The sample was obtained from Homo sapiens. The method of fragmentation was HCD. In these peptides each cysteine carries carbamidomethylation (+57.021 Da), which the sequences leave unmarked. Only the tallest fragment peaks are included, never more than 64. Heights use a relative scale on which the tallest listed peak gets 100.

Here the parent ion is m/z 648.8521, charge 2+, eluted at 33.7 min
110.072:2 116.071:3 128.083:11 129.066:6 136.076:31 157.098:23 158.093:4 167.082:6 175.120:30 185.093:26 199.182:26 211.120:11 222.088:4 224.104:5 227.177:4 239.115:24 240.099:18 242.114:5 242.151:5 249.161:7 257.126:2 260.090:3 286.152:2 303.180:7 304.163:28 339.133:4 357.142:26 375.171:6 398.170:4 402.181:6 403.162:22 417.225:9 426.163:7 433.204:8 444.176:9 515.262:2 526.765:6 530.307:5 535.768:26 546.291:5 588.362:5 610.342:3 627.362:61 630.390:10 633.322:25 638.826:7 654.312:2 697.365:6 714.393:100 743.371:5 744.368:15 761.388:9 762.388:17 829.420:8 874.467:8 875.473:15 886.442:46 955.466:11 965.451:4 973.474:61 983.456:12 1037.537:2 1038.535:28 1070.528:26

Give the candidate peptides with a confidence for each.
1. LLPSGDSPLNQR (high)

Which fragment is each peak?
ion	m/z
y1	175.120
y2	303.180
y3	417.225
y4	530.307
y5	627.362
y6	714.393
y7	829.420
y8	886.442
y9	973.474
y10	1070.528
y10++	535.768
b2	227.177
y1-NH3	158.093
y2-NH3	286.152
y6-NH3	697.365
y9-H2O	955.466
y10-H2O++	526.765
a2	199.182
int(PS-CO)	157.098
int(PS-H2O)	167.082
int(PS)	185.093
int(PSG-H2O)	224.104
int(PSG)	242.114
int(SGD)	260.090
int(PSGD)	357.142
int(PSGDS)	444.176

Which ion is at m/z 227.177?
m/z: 227.177 | Ion: b2 | Description: the first 2 residues (LL), charge 1+

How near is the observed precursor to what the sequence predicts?
Computed m/z 648.8490, giving +4.8 ppm error.

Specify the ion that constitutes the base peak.
It is y6 at m/z 714.393: the last 6 residues (SPLNQR), charge 1+.

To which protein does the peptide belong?
GATOR1 complex protein NPRL3 (NPRL3, Q12980), residues 470 to 481.